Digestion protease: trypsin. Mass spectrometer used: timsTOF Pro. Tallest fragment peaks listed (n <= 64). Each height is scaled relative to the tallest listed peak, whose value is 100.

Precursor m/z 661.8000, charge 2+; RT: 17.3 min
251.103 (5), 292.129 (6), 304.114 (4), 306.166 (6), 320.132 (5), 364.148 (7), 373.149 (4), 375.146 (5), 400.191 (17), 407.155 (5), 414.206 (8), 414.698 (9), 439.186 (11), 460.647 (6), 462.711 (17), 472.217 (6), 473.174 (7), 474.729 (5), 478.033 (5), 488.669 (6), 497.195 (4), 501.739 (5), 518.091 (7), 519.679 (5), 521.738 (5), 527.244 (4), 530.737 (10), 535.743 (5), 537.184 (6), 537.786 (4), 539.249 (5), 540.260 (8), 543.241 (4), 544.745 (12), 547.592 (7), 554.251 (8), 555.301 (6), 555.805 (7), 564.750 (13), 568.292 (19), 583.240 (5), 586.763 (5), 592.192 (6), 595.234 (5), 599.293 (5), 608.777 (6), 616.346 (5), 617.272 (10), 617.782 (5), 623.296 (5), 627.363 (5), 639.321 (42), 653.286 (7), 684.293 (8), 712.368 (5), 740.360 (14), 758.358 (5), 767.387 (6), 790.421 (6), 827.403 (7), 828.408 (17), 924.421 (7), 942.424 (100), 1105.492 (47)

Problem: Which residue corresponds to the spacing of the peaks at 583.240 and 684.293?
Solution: The difference is 101.053, which corresponds to threonine (T), residue mass 101.048.

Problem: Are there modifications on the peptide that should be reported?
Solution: None to report.

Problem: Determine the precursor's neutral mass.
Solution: Result 1321.585 Da; calc: (m/z − 1.00728) × 2.

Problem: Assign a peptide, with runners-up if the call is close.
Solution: GGERPAATSDYQA (firm, 99%)

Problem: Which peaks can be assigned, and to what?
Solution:
942.424,b10
1105.492,b11
639.321,b7
568.292,b6
400.191,b4
462.711,b10-H2O^2+
740.360,b8
544.745,b11-NH3^2+
617.272,b12^2+
540.260,y10^2+
414.206,b9^2+
684.293,y6
924.421,b10-H2O
364.148,y3-NH3
653.286,precursor-NH3^2+
827.403,b9
292.129,internal YQ
407.155,internal DYQ
583.240,y5
304.114,internal TSD
543.241,internal PAATSD

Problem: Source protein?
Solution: NADH dehydrogenase (CCNA_01964, A0A0H3C8M7), residues 115 to 127.

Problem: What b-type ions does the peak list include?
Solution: b4, b6, b7, b8, b9, b10, b11 and b12.

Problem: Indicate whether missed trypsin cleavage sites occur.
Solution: No missed sites.